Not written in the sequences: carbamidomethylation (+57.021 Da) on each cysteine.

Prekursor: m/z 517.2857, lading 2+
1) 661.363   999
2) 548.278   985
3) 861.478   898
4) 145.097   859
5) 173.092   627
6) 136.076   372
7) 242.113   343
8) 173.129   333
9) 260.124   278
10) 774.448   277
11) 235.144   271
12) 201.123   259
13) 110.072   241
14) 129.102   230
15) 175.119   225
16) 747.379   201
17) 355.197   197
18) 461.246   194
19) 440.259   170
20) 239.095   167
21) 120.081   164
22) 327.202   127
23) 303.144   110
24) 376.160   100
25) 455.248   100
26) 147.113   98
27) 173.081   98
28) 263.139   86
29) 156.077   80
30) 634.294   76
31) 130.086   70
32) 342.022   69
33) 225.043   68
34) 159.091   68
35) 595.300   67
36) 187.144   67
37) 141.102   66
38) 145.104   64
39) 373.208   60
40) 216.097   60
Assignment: TASLLSNATR (prob. 99%)
Monoisotopic mass: 1032.5564 Da
Cleavages seen: 6 of 9
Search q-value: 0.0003
From protein: Vesicle transport protein, Use1 (A0A0F7SGU6)
Taxon: Phaffia rhodozyma
Fragment annotation:
- a2, 145.097
- b2, 173.092
- internal SL-CO, 173.129
- y1, 175.119
- internal SL, 201.123
- b3-H2O, 242.113
- b3, 260.124
- b4-H2O, 355.197
- b4, 373.208
- y4, 461.246
- y5, 548.278
- y6, 661.363
- y7, 774.448
- y8, 861.478

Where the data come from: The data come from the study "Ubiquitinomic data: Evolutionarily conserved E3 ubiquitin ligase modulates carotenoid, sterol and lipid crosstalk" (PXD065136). Biological source: Phaffia rhodozyma. Sample details: strain: CBS 6938; material: cells; time: 12 h culture; extract: K-ε-GG ubiquitin remnant peptide enrichment. Proteins were proteolysed with trypsin. Setup: Q Exactive HF-X, HCD.